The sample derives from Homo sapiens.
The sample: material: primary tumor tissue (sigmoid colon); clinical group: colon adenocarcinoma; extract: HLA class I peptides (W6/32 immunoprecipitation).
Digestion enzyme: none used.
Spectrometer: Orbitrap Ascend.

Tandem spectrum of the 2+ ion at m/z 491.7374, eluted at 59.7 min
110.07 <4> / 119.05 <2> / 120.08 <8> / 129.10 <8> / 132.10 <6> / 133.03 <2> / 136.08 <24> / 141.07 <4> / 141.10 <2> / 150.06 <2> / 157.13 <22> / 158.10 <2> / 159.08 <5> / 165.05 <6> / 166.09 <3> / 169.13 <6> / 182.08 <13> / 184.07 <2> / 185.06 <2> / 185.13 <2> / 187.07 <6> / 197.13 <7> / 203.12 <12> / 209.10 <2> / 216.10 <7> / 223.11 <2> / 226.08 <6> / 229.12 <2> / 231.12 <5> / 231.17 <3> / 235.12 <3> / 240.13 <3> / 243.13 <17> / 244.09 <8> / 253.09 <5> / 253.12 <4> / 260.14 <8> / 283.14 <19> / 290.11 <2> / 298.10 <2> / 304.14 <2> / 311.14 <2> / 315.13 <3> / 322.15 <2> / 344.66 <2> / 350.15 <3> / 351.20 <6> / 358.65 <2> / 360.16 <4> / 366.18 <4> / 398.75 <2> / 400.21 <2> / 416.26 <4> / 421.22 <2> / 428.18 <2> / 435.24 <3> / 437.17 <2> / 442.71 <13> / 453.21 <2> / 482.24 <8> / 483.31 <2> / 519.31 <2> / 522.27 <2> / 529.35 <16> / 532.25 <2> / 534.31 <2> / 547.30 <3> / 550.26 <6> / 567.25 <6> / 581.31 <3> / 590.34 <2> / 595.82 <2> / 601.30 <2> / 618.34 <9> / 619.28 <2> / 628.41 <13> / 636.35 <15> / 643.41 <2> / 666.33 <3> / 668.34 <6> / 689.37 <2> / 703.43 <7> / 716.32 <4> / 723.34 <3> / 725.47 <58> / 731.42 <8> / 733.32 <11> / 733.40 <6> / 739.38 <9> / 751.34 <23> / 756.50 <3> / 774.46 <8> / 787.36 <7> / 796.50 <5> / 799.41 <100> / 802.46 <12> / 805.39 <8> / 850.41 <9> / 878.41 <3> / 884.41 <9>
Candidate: NEASVMKGF 0.90
Modifications: none
Elemental formula: C42H67N11O14S
Calculated monoisotopic mass: 981.4590 Da
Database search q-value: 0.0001
Species: Homo sapiens
Measured neutral mass: 981.460 Da
Peak annotations: 120.08 imm(F), 166.09 y1, 216.10 a2, 223.11 y2, 226.08 b2-H2O, 244.09 b2, 298.10 b3-NH3, 315.13 b3, 351.20 y3, 482.24 y4, 581.31 y5, 668.34 y6, 739.38 y7, 850.41 y8-H2O
Probable co-eluting peptide: GEAPVIQRL, charge 2, m/z 491.79; its peaks: 132.10 y1, 187.07 b2, 416.26 y3, 529.35 y4, 628.41 y5, 725.47 y6, 796.50 y7